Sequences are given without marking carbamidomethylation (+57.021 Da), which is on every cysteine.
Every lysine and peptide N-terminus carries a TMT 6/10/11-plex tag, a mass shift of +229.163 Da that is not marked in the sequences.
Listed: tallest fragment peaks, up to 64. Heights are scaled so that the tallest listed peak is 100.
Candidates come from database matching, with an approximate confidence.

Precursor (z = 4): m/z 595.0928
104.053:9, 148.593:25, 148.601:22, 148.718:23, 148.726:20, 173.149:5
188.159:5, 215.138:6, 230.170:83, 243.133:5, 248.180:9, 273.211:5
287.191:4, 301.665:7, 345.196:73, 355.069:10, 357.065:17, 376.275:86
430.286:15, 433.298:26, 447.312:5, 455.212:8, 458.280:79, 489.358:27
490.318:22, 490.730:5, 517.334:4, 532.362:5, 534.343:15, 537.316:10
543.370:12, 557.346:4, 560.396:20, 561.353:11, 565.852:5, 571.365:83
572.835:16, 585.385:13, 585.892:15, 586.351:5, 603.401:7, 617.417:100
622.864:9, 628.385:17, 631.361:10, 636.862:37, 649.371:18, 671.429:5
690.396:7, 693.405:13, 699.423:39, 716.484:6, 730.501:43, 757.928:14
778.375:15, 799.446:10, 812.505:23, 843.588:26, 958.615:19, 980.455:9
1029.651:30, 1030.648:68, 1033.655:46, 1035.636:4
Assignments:
- 376.275: y1 +K
- 433.298: y2 +G
- 534.343: y3 +T
- 649.371: y4 +D
- 345.196: b1 +D
- 537.316: b5++
- 572.835: b6++ +A
- 636.862: b7++ +Q
- 693.405: b8++ +L
- 757.928: b9++ +E
- 631.361: y4-H2O
- 799.446: b10-H2O++
- 230.170: intact tag
Best hit: DKEELAQLETLDTGK (prob. 99%)
Calculated mass: 2376.3357 Da | Intensity explained: 29% | Backbone bonds with an ion: 10 of 14 | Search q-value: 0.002 | From protein: Betaine-aldehyde dehydrogenase (betB, A0ABX6NKS1) | Location: 81-95 | Neutral mass: 2376.342 Da | Order not shown by the fragments: K2-L5, T10-L11
Probable second peptide in the scan: DLIGAIK, 2+, precursor 594.39. Ions: b2 458.280, y2 489.358, y3 560.396, b3 571.365, y4 617.417, b4 628.385, b5 699.423, y5 730.501, b6 812.505, y6 843.588

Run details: Species of origin: Oceanidesulfovibrio marinus. Recorded for this sample: run type: fraction series; strain: CS1; material: cells. Peptides were generated by digestion with trypsin. Acquisition: HCD on Q Exactive Plus.